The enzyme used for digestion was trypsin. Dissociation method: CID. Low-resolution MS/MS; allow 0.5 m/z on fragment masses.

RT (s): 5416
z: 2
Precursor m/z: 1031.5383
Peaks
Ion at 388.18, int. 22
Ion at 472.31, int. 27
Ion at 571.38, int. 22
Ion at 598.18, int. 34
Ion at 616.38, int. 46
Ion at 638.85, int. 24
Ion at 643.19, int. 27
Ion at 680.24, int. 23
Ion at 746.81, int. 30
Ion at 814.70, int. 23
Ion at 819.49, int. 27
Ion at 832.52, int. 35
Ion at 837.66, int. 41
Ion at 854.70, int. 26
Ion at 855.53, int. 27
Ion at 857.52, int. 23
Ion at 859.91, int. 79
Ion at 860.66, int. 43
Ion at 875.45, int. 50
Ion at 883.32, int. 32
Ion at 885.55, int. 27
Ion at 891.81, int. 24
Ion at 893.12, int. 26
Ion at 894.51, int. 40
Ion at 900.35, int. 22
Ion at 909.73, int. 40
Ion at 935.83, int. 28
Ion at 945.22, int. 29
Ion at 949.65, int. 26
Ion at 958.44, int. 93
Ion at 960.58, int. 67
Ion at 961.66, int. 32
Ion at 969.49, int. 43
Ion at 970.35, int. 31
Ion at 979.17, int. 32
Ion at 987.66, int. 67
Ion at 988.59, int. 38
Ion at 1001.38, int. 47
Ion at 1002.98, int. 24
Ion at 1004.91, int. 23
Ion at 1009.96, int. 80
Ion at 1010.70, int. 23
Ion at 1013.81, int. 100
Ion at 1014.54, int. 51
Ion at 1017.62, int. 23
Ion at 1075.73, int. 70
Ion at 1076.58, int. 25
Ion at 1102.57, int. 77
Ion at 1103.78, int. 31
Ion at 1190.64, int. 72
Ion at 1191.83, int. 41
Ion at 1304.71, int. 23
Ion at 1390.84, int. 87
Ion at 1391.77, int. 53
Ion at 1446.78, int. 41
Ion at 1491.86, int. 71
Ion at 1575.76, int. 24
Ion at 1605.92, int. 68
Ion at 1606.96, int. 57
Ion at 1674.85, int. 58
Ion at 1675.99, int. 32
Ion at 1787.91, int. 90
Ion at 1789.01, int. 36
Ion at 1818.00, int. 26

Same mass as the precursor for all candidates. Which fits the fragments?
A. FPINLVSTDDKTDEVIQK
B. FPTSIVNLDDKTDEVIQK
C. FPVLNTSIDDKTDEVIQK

Answer C: FPVLNTSIDDKTDEVIQK. A count of matched b and y ions gives 18 for A, 17 for B and 23 for C.

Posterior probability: 99%
Ion assignments: 388.18: y3; 571.38: b5; 616.38: y5; 746.81: y13++; 832.52: y7; 855.53: b8-NH3; 859.91: y15++; 894.51: b16++; 909.73: y16++; 958.44: y17++ or b17++; 960.58: y8; 961.66: y8 isotope; 987.66: b9; 988.59: b9 isotope; 1075.73: y9; 1076.58: y9 isotope; 1102.57: b10; 1190.64: y10; 1191.83: y10 isotope; 1390.84: y12; 1391.77: y12 isotope; 1446.78: b13; 1491.86: y13; 1575.76: b14; 1605.92: y14; 1606.96: y14 isotope; 1674.85: b15; 1675.99: b15 isotope; 1787.91: b16; 1789.01: b16 isotope; 1818.00: y16